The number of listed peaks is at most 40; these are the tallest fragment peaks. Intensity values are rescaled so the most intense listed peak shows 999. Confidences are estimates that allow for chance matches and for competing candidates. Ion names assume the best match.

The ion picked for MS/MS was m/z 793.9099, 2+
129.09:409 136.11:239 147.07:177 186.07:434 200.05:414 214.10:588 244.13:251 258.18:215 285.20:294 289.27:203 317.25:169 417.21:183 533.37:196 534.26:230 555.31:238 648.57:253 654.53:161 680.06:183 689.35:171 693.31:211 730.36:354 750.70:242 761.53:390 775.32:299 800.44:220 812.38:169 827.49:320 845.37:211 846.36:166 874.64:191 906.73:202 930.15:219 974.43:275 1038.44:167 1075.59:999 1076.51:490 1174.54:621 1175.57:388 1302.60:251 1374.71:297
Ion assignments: 289.27 y2; 417.21 y3; 730.36 y6; 845.37 y7; 974.43 y8; 1075.59 y9; 1174.54 y10; 1302.60 y11; 214.10 b2; 285.20 b3; 186.07 a2; 1076.51 y9 isotope; 1175.57 y10 isotope
Putative peptide: NVAQVTEDTVLQNR
Est. probability: 99%
Modifications: none; Elemental formula: C65H111N21O25; Error: -0.5 ppm; Cleavages seen: 9 of 13; Measured neutral mass: 1585.805 Da

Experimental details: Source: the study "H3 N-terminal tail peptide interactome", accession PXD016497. Organism(s): Xenopus laevis. Recorded for this sample: material: egg extract; extract: biotinylated H3.3 N-terminal tail peptide pull-down, streptavidin beads. The protease here was trypsin. Run on Orbitrap Fusion, fragmented with HCD. Fragment tolerance: 0.5 m/z.